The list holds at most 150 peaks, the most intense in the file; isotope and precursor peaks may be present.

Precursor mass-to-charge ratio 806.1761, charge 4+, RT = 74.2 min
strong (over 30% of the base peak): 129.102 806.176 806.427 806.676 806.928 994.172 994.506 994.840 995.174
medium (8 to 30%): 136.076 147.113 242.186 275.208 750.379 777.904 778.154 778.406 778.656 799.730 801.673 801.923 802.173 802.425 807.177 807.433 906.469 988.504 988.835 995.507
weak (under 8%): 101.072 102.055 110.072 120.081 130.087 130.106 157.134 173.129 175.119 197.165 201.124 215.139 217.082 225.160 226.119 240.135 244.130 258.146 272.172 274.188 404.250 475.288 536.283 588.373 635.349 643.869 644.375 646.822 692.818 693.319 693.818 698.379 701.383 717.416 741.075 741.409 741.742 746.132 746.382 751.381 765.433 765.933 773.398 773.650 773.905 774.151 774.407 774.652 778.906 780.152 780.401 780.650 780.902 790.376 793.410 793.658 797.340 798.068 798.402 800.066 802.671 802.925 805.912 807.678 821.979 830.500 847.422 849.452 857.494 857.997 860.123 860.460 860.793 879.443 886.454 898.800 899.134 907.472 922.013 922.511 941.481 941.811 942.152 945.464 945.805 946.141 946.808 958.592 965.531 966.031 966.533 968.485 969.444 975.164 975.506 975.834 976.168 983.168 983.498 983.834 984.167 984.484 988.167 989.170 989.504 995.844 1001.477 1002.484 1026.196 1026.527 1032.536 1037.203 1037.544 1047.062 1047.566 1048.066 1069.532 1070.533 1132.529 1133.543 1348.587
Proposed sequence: LKGTEDELDKYSEALKDAQEKLELAEKK (near certain, 99%)
Chemical formula: C140H233N35O51
Calculated mass: 3220.6715 Da
Error: +1.2 ppm
Stretches of unproven order: E5-D6, E7-L8, A18-E20
Identified fragments:
ion	m/z
y1	147.113
y2	275.208
y3	404.250
y4	475.288
y5	588.373
y6	717.416
y7	830.500
y8	958.592
y11++	643.869
y12++	701.383
y13++	765.433
y14++	821.979
y15++	857.494
y16++	922.013
y17++	965.531
y18++	1047.062
y18+++	698.379
y19+++	741.075
y22+++	860.123
y24+++	941.481
y25+++	975.164
y26+++	994.172
y27++++	777.904
b2	242.186
b8	886.454
b9	1001.477
b11++	646.822
b14++	790.376
b17++	968.485
b21+++	798.068
b26+++	983.168
y1-H2O	129.102
y1-NH3	130.087
y11-NH3++	635.349
b2-NH3	225.160
prec-H2O++++	801.673
prec-NH3++++	801.923
prec++++	806.176
immonium Q	101.072
immonium E	102.055
immonium Y	136.076
y1-H2O M+1	130.106
y11++ M+1	644.375
y19+++ M+1	741.409
y19+++ M+2	741.742
y13++ M+1	765.933
y27++++ M+1	778.154
y27++++ M+2	778.406
y27++++ M+3	778.656
b21+++ M+1	798.402
prec-NH3++++ M+1	802.173
prec-NH3++++ M+2	802.425
prec-NH3++++ M+3	802.671
prec++++ M+1	806.427
prec++++ M+2	806.676
prec++++ M+3	806.928
y15++ M+1	857.997
y22+++ M+1	860.460
y22+++ M+2	860.793
y16++ M+1	922.511
y24+++ M+1	941.811
y24+++ M+2	942.152
y17++ M+1	966.031
y17++ M+2	966.533
y25+++ M+1	975.506
y25+++ M+2	975.834
y25+++ M+3	976.168
b26+++ M+1	983.498
b26+++ M+2	983.834
b26+++ M+3	984.167
y26+++ M+1	994.506
y26+++ M+2	994.840
y26+++ M+3	995.174
b9 M+1	1002.484
y18++ M+1	1047.566
y18++ M+2	1048.066

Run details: Species: Homo sapiens. The protein sample was treated with trypsin for digestion. The data were collected using HCD fragmentation.